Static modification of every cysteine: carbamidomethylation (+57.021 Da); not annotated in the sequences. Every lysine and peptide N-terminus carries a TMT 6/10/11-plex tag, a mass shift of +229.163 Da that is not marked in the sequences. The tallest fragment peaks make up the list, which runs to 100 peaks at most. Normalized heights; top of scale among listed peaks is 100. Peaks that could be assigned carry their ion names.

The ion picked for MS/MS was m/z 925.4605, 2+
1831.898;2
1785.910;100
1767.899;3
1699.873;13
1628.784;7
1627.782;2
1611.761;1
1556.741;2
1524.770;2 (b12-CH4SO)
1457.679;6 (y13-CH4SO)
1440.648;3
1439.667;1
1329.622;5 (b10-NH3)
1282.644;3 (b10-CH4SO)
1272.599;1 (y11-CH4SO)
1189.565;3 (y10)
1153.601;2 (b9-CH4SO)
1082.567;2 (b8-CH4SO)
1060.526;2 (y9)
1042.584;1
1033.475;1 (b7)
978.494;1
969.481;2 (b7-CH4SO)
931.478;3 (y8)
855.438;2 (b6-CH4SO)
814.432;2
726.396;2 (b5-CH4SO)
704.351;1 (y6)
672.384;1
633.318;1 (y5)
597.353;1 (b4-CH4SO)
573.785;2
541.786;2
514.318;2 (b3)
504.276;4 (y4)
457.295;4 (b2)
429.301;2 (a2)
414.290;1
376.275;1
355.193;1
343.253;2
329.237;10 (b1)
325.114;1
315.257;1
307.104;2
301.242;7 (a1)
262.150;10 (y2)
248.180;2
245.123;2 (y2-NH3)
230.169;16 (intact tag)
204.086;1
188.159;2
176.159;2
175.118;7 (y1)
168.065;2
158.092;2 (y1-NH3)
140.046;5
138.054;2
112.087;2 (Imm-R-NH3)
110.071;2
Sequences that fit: {"VQGM[Oxidation]EENLAELESR": 0.99}
Formula: C73[13C]4H129N20[15N]O29S | Explained intensity: 38% | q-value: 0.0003 | Protein match: Uncharacterized protein (NEMVEDRAFT_v1g211132, A7SER3) | Position in protein: 62-75 | Protein's organism: Nematostella vectensis | Stretches of unproven order: L11-E12

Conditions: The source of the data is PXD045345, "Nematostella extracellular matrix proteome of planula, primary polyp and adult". Sampled organism(s): Nematostella vectensis. The sample: material: decellularized mesoglea (extracellular matrix). The digesting enzyme was trypsin. Instrument: Q Exactive.